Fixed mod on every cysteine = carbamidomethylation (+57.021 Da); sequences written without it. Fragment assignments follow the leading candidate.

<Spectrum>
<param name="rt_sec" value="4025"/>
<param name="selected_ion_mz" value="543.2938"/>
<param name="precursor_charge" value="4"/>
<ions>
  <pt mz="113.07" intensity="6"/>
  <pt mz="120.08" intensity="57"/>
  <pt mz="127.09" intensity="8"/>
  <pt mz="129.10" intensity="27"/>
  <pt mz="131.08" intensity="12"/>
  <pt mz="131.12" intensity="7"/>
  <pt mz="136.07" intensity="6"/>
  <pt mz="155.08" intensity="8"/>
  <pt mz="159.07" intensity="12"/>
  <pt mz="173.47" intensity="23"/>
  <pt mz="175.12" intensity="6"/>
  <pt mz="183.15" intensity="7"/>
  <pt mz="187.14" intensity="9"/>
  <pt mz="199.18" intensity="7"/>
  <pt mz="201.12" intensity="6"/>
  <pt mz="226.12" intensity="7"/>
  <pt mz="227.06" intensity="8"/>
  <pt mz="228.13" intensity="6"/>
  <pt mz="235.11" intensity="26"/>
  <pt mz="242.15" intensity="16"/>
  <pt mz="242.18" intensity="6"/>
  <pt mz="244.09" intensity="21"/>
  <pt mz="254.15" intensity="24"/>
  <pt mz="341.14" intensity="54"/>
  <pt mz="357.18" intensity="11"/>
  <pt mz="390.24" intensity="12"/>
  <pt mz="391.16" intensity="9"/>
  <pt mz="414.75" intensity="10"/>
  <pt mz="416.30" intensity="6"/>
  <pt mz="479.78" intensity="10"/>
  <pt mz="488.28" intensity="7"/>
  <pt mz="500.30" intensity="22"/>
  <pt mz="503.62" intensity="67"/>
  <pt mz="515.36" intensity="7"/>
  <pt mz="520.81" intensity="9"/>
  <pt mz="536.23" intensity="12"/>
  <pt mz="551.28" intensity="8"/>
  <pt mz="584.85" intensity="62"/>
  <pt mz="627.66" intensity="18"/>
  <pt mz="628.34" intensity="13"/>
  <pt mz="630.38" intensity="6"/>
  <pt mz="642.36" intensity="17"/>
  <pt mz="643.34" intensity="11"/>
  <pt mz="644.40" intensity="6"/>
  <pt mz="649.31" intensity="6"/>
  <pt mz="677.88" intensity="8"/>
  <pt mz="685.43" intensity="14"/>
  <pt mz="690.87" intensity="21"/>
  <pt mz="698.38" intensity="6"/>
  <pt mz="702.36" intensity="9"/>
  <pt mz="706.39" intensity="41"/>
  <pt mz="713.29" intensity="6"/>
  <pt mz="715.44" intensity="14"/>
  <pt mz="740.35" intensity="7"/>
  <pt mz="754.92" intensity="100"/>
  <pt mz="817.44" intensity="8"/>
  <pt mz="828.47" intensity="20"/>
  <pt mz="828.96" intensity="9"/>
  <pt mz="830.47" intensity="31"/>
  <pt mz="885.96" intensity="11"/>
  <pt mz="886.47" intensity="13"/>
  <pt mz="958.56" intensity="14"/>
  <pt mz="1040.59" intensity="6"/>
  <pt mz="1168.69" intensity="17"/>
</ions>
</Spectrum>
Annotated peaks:
imm F	120.08
internal PG-CO	127.09
y1-H2O	129.10
a2	131.08
internal PG	155.08
b2	159.07
internal PGA	226.12
internal IQ	242.15
internal LK	242.18
internal QD	244.09
b3-H2O	254.15
internal PGAD	341.14
internal IQD	357.18
y10+++	390.24
internal QDF	391.16
y3	416.30
y8++	479.78
y14+++	503.62
y4	515.36
internal PGADPL	551.28
y10++	584.85
y5	644.40
y12++	677.88
y13++	706.39
y6	715.44
y14++	754.92
y7	830.47
y16++	885.96
y16++ 13C	886.47
y8	958.56
y10	1168.69
Likeliest peptide: GTIQDFPGADPLKDAEVLRK
Probability: 0.99
Chemical formula: C96H156N26O31
Intensity explained: 66%
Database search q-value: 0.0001
Neutral mass: 2169.146 Da

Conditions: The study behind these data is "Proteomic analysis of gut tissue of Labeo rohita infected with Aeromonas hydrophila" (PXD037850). The specimen is from Labeo rohita. Recorded for this sample: material: intestine tissue; treatment: vehicle (PBS injection); time: 48 hours post infection. Proteins were proteolysed with trypsin. Spectra were recorded on Orbitrap Fusion using HCD fragmentation.